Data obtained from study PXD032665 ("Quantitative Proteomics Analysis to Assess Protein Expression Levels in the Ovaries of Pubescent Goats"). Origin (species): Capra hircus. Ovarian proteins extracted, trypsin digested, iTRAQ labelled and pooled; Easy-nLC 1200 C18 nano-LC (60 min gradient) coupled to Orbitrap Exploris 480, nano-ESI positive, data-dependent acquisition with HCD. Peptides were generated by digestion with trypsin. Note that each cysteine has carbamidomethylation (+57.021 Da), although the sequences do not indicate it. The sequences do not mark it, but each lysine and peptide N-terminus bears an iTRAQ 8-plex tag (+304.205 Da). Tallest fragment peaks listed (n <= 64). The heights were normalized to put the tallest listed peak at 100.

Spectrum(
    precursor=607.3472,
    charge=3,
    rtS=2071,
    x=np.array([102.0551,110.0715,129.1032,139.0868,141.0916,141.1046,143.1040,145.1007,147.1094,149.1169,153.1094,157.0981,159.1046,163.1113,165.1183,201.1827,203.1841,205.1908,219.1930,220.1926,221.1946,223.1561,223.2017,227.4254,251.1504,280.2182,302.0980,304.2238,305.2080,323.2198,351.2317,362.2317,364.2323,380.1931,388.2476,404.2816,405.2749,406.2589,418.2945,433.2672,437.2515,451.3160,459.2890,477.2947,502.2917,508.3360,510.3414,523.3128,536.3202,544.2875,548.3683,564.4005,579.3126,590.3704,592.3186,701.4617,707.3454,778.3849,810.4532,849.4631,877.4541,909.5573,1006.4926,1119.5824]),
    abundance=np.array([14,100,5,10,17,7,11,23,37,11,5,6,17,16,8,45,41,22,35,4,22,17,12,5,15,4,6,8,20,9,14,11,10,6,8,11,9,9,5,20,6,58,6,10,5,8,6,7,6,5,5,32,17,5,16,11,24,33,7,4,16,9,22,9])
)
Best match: TAN(+0.98)DAVELHIK, 0.99
Mods: deamidation on N3 | Precursor mass error: -5.7 ppm | Backbone bonds with an ion: 10 of 10 | Source protein: Prostaglandin F2 receptor negative regulator (PTGFRN, A0A452F2E7) | Taxon: Capra hircus | Order not fixed by the main ion series: none
Annotated peaks: 451.32 [y1] | 564.40 [y2] | 701.46 [y3] | 351.23 [y3++] | 406.26 [b1] | 477.29 [b2] | 592.32 [b3] | 707.35 [b4] | 778.38 [b5] | 877.45 [b6] | 1006.49 [b7] | 1119.58 [b8] | 459.29 [b2-H2O] | 849.46 [a6] | 302.10 [int. AN(+0.98)D] | 364.23 [int. LHI] | 380.19 [int. ELH] | 102.06 [immonium E] | 110.07 [immonium H]